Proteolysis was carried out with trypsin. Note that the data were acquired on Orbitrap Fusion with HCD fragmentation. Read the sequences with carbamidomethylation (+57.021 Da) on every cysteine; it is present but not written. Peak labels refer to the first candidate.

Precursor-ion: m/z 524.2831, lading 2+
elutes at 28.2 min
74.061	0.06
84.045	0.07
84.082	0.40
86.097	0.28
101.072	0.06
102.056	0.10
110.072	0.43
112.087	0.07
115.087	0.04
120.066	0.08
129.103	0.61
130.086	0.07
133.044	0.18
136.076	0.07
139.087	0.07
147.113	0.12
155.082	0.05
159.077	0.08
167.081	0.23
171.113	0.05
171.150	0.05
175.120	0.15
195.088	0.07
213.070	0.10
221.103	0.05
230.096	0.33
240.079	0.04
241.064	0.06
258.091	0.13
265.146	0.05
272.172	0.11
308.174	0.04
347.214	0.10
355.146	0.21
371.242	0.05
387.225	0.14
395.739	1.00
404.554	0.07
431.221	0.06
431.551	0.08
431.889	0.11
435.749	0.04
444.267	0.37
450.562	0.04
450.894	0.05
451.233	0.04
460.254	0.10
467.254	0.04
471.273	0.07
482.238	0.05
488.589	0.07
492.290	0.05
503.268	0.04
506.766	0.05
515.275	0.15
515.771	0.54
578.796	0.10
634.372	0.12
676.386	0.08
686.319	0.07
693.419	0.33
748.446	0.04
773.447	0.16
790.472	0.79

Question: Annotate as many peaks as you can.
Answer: {"y1 +R": 175.12, "y2 +P": 272.17, "y6": 693.42, "y6++": 347.21, "y7 +P": 790.47, "y7++": 395.74, "y8++ +P": 444.27, "b2 +CP": 258.09, "b3 +P": 355.15, "y6-NH3": 676.39, "y7-NH3": 773.45, "y7-NH3++": 387.23, "y8-NH3++": 435.75, "b2-H2O": 240.08, "a1": 133.04, "a2": 230.10, "parent-H2O++": 515.28, "parent-NH3++": 515.77, "imm. R-NH3": 112.09}

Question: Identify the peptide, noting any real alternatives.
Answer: CPPPAPRPR [99%]

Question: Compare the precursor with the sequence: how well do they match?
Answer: The computed m/z is 524.2795; the error is therefore +6.9 ppm.

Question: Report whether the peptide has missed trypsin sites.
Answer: Missed cleavages: none.

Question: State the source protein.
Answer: Keratinocyte proline-rich protein (KPRP, Q5T749), residues 399 to 407.